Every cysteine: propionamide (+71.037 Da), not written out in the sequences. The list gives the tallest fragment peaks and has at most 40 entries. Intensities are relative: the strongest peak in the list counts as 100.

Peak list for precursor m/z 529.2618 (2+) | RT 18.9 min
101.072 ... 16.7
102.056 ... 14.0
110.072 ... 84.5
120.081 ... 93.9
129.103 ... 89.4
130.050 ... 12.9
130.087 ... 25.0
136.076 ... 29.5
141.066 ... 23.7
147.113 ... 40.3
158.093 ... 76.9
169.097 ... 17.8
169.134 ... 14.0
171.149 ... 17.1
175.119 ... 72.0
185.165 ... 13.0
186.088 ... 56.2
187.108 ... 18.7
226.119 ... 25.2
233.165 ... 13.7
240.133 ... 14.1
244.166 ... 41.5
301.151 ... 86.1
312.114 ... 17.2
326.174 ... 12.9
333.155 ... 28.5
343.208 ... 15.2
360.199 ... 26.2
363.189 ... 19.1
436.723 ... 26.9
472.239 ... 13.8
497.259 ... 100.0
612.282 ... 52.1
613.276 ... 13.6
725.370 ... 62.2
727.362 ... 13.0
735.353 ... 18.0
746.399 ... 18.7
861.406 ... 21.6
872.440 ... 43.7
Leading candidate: NAFLDHGQR (near certain, 99%)
Elemental formula: C45H68N16O14 | Calculated mass: 1056.5101 Da | Matched intensity: 55% | Cleavages seen: 7 of 8 | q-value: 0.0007 | Termini: one end was not made by the enzyme | Residues the ladder does not order: G7-Q8
Peak assignments:
101.072 ... 16.7 "immonium Q"
102.056 ... 14.0 "?"
110.072 ... 84.5 "immonium H"
120.081 ... 93.9 "immonium F"
129.103 ... 89.4 "?"
130.050 ... 12.9 "?"
130.087 ... 25.0 "?"
136.076 ... 29.5 "?"
141.066 ... 23.7 "?"
147.113 ... 40.3 "?"
158.093 ... 76.9 "a2"
169.097 ... 17.8 "?"
169.134 ... 14.0 "?"
171.149 ... 17.1 "?"
175.119 ... 72.0 "y1"
185.165 ... 13.0 "?"
186.088 ... 56.2 "b2"
187.108 ... 18.7 "?"
226.119 ... 25.2 "?"
233.165 ... 13.7 "?"
240.133 ... 14.1 "?"
244.166 ... 41.5 "?"
301.151 ... 86.1 "?"
312.114 ... 17.2 "?"
326.174 ... 12.9 "?"
333.155 ... 28.5 "b3"
343.208 ... 15.2 "?"
360.199 ... 26.2 "y3"
363.189 ... 19.1 "y6²⁺"
436.723 ... 26.9 "y7²⁺"
472.239 ... 13.8 "y8²⁺"
497.259 ... 100.0 "y4"
612.282 ... 52.1 "y5"
613.276 ... 13.6 "?"
725.370 ... 62.2 "y6"
727.362 ... 13.0 "?"
735.353 ... 18.0 "?"
746.399 ... 18.7 "?"
861.406 ... 21.6 "?"
872.440 ... 43.7 "y7"

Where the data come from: The proteins were cleaved with trypsin. Mass spectrometer used: Q Exactive.